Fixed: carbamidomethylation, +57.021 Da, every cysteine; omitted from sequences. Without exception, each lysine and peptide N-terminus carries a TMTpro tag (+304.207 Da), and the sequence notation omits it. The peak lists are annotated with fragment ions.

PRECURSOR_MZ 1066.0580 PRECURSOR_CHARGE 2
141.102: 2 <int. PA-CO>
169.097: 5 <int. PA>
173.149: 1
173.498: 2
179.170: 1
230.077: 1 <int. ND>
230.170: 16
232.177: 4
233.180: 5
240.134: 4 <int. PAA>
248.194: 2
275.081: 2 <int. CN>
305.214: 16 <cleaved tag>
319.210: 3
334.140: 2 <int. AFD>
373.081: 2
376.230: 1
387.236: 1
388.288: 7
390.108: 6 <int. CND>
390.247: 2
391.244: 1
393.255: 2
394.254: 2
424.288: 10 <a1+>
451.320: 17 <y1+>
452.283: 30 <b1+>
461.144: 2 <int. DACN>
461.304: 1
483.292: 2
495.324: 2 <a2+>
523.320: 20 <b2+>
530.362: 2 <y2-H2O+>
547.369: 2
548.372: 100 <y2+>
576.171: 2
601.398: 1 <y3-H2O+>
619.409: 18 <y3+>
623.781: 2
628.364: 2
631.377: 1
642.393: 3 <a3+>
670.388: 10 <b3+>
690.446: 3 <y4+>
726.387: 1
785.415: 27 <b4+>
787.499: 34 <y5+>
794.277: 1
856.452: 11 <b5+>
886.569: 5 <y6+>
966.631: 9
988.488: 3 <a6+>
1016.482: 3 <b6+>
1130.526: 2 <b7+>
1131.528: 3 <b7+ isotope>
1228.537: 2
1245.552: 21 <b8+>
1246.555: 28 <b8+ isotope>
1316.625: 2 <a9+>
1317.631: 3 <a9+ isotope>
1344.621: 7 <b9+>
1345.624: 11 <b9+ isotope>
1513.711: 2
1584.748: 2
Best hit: FAFDACNDVPAAPK, high
Mods: only the fixed ones | Chemical formula: C84[13C]14H149N19[15N]4O27S | Mass error: -2.4 ppm | Share of listed intensity explained: 84% | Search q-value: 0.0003 | Order not fixed by the main ion series: none

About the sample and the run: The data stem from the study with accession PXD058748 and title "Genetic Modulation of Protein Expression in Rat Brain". Species sampled: Rattus norvegicus. Conditions of this sample: material: whole brain. Protease: trypsin. Run on Orbitrap Fusion, fragmented with HCD.